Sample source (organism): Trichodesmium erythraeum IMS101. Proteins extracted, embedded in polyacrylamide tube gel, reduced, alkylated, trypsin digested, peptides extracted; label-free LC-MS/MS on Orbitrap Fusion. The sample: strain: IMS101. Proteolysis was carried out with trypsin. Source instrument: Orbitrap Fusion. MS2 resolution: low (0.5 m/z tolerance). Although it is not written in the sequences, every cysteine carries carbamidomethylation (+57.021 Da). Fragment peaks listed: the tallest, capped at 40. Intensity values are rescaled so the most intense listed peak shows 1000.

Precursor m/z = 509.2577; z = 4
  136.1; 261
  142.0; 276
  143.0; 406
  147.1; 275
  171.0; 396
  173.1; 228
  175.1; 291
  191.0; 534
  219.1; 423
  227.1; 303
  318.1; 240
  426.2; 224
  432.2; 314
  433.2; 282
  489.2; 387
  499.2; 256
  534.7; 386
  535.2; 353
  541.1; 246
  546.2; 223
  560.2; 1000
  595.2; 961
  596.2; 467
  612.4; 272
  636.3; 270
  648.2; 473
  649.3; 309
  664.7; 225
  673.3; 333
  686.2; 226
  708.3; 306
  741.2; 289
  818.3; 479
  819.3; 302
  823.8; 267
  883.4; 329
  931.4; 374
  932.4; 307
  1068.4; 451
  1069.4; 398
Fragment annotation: y1 +K = 147.1 | y8 = 818.3 | y9 +I = 931.4 | y10 +H = 1068.4 | y10^2 = 534.7 | y12^2 +FI = 664.7 | y15^2 +TTD = 823.8 | b2 +VA = 171.0 | b3 +F = 318.1 | a2 = 143.0 | y7-NH3 or b13-H2O^2 = 686.2 | y8 iso1 = 819.3
Potential peptides:
* VAFATTDFIHIDGHFGSAK (0.90)
Mods: none; Formula: C94H136N24O27; Precursor error: +0.5 ppm; Explained intensity: 28%; Backbone bonds with an ion: 8 of 18; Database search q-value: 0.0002; Protein match: NifX (nifX, Q9KJL6); Protein positions: 3-21; Measured neutral mass: 2033.002 Da